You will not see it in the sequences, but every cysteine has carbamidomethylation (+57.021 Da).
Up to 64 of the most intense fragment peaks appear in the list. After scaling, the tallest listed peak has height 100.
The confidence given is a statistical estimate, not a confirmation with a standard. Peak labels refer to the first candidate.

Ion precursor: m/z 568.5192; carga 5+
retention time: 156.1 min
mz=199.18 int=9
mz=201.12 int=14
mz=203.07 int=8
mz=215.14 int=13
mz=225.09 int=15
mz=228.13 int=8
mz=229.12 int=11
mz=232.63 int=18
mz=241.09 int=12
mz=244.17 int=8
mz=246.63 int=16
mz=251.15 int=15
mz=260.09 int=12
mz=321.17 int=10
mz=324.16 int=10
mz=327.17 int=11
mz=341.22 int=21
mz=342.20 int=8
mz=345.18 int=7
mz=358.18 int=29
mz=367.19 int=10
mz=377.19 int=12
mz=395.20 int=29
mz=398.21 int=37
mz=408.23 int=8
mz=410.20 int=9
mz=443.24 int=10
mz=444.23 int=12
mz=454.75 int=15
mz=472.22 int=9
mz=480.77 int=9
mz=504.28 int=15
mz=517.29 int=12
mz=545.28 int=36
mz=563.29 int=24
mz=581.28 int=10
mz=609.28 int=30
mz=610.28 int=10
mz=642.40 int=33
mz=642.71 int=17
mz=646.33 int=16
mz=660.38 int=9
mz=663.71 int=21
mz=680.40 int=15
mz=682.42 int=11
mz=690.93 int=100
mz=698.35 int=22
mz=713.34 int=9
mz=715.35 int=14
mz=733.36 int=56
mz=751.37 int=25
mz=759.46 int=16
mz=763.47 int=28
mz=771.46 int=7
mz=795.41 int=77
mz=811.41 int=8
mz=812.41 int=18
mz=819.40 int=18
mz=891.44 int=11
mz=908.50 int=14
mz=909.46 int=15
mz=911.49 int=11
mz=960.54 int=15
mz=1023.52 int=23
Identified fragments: 642.40 = y(12)(2+), 690.93 = y(13)(2+), 759.46 = y(14)(2+), 663.71 = y(19)(3+), 251.15 = b(2), 395.20 = b(4), 246.63 = b(5)(2+), 563.29 = b(6), 751.37 = b(8), 682.42 = y(13)-NH3(2+), 377.19 = b(4)-H2O, 545.28 = b(6)-H2O, 646.33 = b(7)-H2O, 733.36 = b(8)-H2O, 367.19 = b(8)-H2O(2+), 472.22 = internal PGM(+15.99)GL, 609.28 = internal PGM(+15.99)GLH
Candidate sequences:
  HLGSPATSVPGM(+15.99)GLHPPGPPLARPILPR	0.90
Modified residues: oxidation on M12
Formula: C128H208N38O33S
Theoretical neutral mass: 2837.5487 Da
Mass error: +3.9 ppm
Bond coverage: 9 of 27
Order not shown by the fragments: H1-L2, G3-S4, T7-S8, P10-L14, P17-R28

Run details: The sample was sourced from Homo sapiens. Recorded for this sample: material: cell line; strain: OVKATE. Proteins were digested with trypsin. Fragmentation type: HCD.